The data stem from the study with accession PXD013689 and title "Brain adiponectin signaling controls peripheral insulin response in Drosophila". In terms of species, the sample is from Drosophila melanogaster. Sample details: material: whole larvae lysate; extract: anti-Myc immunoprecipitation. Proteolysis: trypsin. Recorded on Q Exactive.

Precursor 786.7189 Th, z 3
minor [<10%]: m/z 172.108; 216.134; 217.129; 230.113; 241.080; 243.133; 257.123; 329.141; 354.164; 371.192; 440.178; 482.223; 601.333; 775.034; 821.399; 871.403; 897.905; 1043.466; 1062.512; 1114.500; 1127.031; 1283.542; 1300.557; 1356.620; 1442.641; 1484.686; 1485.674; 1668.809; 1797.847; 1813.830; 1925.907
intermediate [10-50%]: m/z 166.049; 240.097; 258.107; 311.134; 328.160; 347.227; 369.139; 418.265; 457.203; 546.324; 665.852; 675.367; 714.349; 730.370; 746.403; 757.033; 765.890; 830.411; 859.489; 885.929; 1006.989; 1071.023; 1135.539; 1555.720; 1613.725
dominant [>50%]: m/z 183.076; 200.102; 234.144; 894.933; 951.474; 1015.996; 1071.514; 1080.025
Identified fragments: 234.144 (y2 +SK) | 347.227 (y3 +I) | 418.265 (y4 +A) | 546.324 (y5 +Q) | 675.367 (y6 +E) | 746.403 (y7 +A) | 859.489 (y8 +L) | 601.333 (y11^2 +RAD) | 665.852 (y12^2 +E) | 730.370 (y13^2 +E) | 765.890 (y14^2 +A) | 830.411 (y15^2 +E) | 894.933 (y16^2 +E) | 951.474 (y17^2 +L) | 1015.996 (y18^2 +E) | 1080.025 (y19^2 +Q) | 200.102 (b2 +AQ) | 328.160 (b3 +Q) | 457.203 (b4 +E) | 216.134 (y2-H2O) | 821.399 (y15-H2O^2) | 885.929 (y16-H2O^2) | 1006.989 (y18-H2O^2) | 1071.023 (y19-H2O^2) | 1071.514 (y19-NH3^2) | 1135.539 (y20-NH3^2) | 183.076 (b2-NH3) | 311.134 (b3-NH3) | 440.178 (b4-NH3) | 897.905 (b16-H2O^2) | 172.108 (a2) | 230.113 (internal-QE-CO) | 240.097 (internal-QE-H2O) | 243.133 (internal-EL) | 257.123 (internal-QQ) | 258.107 (internal-QE) | 371.192 (internal-QEL)
Top candidate: AQQELEEAEERADLAEQAISK
P(correct): 0.99
Modified residues: none
Explained intensity: 82%
Bonds covered: 16 of 20
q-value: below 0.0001
Neutral mass: 2357.135 Da
Order not fixed by the main ion series: A1-Q2, R11-D13, S20-K21